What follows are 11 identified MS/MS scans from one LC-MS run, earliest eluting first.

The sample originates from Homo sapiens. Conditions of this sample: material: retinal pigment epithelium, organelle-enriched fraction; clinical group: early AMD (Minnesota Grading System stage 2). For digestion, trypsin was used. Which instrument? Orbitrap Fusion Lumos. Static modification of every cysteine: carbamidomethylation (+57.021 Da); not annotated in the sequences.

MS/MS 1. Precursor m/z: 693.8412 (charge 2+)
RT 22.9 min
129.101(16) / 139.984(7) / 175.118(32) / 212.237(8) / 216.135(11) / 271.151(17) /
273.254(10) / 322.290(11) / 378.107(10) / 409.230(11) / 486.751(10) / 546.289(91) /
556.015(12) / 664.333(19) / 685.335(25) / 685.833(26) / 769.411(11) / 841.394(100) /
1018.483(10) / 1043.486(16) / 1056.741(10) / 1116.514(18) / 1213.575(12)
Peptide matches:
* GGRPGGFPDHPHR, good, 90%
Molecular formula: C60H87N23O16 | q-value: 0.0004 | Precursor neutral mass: 1385.668 Da | Order not fixed by the main ion series: G1-R3, P4-D9, P11-H12
Fragment ions:
175.12 → y1
271.15 → b3
409.23 → y3
546.29 → y4
841.39 → b9

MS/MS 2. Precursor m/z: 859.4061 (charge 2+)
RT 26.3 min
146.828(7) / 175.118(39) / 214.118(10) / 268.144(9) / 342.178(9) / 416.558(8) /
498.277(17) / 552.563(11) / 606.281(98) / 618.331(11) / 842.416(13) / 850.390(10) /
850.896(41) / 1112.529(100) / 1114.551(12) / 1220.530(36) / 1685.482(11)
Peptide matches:
* NVQRPESVSDHMYR, good, 90%
Molecular formula: C71H112N24O24S | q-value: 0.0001 | Precursor neutral mass: 1716.798 Da | Order not fixed by the main ion series: N1-V2, P5-D10, H11-Y13
Fragment ions:
175.12 → y1
214.12 → b2
342.18 → b3
498.28 → b4
606.28 → y4
850.90 → precursor-NH3^2
1112.53 → b10
1220.53 → y10

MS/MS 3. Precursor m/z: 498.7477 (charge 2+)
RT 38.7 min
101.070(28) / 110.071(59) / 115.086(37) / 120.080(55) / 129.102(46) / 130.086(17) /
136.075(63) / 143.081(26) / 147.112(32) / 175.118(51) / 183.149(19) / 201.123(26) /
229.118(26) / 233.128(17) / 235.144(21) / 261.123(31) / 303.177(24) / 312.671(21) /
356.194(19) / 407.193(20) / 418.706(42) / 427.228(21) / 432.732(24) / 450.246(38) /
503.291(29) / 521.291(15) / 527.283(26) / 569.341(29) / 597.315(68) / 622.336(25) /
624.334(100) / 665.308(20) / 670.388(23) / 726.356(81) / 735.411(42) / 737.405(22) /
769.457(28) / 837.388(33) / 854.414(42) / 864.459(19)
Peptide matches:
* AAQEFFQR, firm, 99%
Molecular formula: C45H65N13O13 | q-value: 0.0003 | Precursor neutral mass: 995.481 Da | Order not fixed by the main ion series: none
Fragment ions:
101.07 → immonium Q
115.09 → a2
120.08 → immonium F
143.08 → b2
175.12 → y1
303.18 → y2
418.71 → y6-H2O^2
450.25 → y3
597.32 → y4
726.36 → y5
837.39 → y6-NH3
854.41 → y6

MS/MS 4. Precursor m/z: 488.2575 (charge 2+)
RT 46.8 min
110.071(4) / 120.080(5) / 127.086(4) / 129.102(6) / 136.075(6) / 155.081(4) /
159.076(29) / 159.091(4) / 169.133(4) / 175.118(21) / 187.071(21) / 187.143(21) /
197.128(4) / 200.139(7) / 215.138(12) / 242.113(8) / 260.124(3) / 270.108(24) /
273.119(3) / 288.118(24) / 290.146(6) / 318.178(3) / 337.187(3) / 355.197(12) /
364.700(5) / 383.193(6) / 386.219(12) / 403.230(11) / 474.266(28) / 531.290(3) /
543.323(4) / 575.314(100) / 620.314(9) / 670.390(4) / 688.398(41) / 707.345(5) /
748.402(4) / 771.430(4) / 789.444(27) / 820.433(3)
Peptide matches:
* DATLTALDR, firm, 99%
Molecular formula: C40H70N12O16 | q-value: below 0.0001 | Precursor neutral mass: 974.500 Da | Order not fixed by the main ion series: D1-A2
Fragment ions:
159.08 → a2
175.12 → y1
187.07 → b2
187.14 → internal TL-CO
197.13 → internal TL-H2O
215.14 → internal TL
260.12 → a3
270.11 → b3-H2O
273.12 → y2-NH3
288.12 → b3
290.15 → y2
383.19 → b4-H2O
386.22 → y7-H2O^2
403.23 → y3
474.27 → y4
575.31 → y5
670.39 → y6-H2O
688.40 → y6
771.43 → y7-H2O
789.44 → y7

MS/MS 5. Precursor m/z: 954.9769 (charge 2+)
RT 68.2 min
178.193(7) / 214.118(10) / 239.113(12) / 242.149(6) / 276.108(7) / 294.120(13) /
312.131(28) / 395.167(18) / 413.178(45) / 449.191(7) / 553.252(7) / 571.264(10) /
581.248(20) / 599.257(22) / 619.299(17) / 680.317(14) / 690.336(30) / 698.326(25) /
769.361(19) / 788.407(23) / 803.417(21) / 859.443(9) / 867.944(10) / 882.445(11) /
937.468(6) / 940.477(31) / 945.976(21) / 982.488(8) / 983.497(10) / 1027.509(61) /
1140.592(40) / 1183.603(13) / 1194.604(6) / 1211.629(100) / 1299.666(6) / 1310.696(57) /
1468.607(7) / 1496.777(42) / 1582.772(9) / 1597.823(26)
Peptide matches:
* SSHTWVALSHIAGLCNR, firm, 99%
Molecular formula: C82H129N27O24S | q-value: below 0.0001 | Precursor neutral mass: 1907.939 Da | Order not fixed by the main ion series: G13-L14, C15-R17
Fragment ions:
239.11 → internal HT
242.15 → internal IAG
294.12 → b3-H2O
312.13 → b3
395.17 → b4-H2O
413.18 → b4
449.19 → y3
571.26 → a5
581.25 → b5-H2O
599.26 → b5
619.30 → y5
680.32 → b6-H2O
690.34 → y6
698.33 → b6
769.36 → b7
803.42 → y7
867.94 → y15^2
882.45 → b8
940.48 → y8
945.98 → precursor-H2O^2
1027.51 → y9
1140.59 → y10
1194.60 → y11-NH3
1211.63 → y11
1310.70 → y12
1496.78 → y13
1597.82 → y14

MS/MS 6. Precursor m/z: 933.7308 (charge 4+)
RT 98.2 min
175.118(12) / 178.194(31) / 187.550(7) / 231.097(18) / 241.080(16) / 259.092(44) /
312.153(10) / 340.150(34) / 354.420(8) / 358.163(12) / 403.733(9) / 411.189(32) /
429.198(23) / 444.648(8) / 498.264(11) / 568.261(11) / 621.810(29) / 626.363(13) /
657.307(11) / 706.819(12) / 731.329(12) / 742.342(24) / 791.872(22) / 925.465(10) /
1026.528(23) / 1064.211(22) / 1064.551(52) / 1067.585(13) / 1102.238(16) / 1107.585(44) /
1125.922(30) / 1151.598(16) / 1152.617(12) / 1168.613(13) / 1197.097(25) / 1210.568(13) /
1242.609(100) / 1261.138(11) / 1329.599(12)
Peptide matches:
* EEVAILDDNLVKGPEELPTGNKKPPGFLPTNEDR, good, 90%
Molecular formula: C164H263N43O56 | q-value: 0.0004 | Precursor neutral mass: 3730.894 Da | Order not fixed by the main ion series: D7-V11, P14-K23, P24-L28, P29-D33
Fragment ions:
175.12 → y1
231.10 → a2
241.08 → b2-H2O
259.09 → b2
340.15 → b3-H2O
358.16 → b3
411.19 → b4-H2O
429.20 → b4
498.26 → internal PTGNK
621.81 → y11^2
626.36 → internal PTGNKK
731.33 → y6
925.47 → y17-H2O^2
1026.53 → y28^3
1064.21 → y29^3
1064.55 → y29^3+i
1168.61 → y21^2
1197.10 → y22^2
1242.61 → y11
1261.14 → y23^2

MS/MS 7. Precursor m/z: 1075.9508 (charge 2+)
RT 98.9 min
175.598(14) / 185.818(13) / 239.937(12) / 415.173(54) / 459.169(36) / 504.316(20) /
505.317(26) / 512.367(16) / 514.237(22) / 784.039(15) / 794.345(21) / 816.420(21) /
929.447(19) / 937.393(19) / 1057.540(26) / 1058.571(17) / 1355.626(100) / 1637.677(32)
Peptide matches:
* NYHVFYCMLEGMSEDQK, good, 90%
Molecular formula: C93H135N23O30S3 | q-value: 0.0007 | Precursor neutral mass: 2149.887 Da | Order not fixed by the main ion series: N1-Y2, F5-E10, G11-K17
Fragment ions:
415.17 → b3
514.24 → b4
794.35 → y7
937.39 → y15^2
1637.68 → y13

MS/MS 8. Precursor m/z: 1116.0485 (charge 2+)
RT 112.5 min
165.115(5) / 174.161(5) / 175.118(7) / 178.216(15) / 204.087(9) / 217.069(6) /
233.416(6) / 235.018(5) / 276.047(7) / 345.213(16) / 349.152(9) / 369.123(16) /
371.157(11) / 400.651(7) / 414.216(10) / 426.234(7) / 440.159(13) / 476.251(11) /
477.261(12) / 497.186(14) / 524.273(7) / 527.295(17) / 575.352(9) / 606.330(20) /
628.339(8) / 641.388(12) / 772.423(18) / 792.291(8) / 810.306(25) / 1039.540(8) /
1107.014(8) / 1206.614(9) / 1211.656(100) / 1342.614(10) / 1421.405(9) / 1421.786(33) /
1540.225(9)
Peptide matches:
* (pyro)-QPCAGPDTPIPPASHFSLSLR, good, 90%
Molecular formula: C99H151N27O30S | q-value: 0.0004 | Precursor neutral mass: 2230.082 Da | Order not fixed by the main ion series: Q1-C3, P6-T8, P9-I10, P11-F16, S17-L20
Fragment ions:
175.12 → y1
369.12 → b3
371.16 → internal GPDT
440.16 → b4
497.19 → b5
524.27 → internal PDTPI
575.35 → y5
606.33 → y11^2
792.29 → b8-H2O
810.31 → b8
1211.66 → y11
1421.79 → y13

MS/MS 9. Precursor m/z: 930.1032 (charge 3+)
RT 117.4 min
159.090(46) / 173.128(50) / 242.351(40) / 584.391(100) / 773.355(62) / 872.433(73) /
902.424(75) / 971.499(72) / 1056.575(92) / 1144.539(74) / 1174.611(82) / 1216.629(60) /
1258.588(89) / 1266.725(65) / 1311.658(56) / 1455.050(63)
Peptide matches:
* SRLEVSDDLENVCNWVVDTCLHK, good, 90%
Molecular formula: C117H186N34O41S2 | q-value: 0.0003 | Precursor neutral mass: 2787.288 Da | Order not fixed by the main ion series: S1-D8, L9-E10, V12-W15, D18-K23
Fragment ions:
159.09 → immonium W
773.36 → y6
872.43 → y7
902.42 → b8
971.50 → y8
1144.54 → b10
1258.59 → b11

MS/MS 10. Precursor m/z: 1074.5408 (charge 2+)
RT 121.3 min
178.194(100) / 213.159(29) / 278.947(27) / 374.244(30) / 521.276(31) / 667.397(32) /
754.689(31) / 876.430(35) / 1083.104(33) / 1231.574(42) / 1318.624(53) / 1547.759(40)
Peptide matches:
* VLLFQTQSPEEMQGWINK, good, 90%
Molecular formula: C97H150N24O29S | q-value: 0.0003 | Precursor neutral mass: 2147.067 Da | Order not fixed by the main ion series: V1-L2, L3-Q7, P9-E11, M12-W15, I16-K18
Fragment ions:
213.16 → b2
374.24 → y3
876.43 → y7
1231.57 → y10
1318.62 → y11

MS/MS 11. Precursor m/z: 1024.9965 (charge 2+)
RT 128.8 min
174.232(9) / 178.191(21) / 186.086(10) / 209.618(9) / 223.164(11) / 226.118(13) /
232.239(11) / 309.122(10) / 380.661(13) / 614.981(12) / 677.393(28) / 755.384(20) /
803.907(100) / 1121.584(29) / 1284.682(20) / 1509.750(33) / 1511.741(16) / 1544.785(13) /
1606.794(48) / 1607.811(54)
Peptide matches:
* GQGEAPPQYLTDDLEFLR, good, 90%
Molecular formula: C91H137N23O31 | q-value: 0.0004 | Precursor neutral mass: 2047.978 Da | Order not fixed by the main ion series: G1-Q2, G3-A5, P7-Y9, L10-D13, L14-R18
Fragment ions:
186.09 → b2
226.12 → internal PQ
677.39 → y5
755.38 → y12^2
803.91 → y13^2
1121.58 → y9
1509.75 → y12
1606.79 → y13
1607.81 → y13+i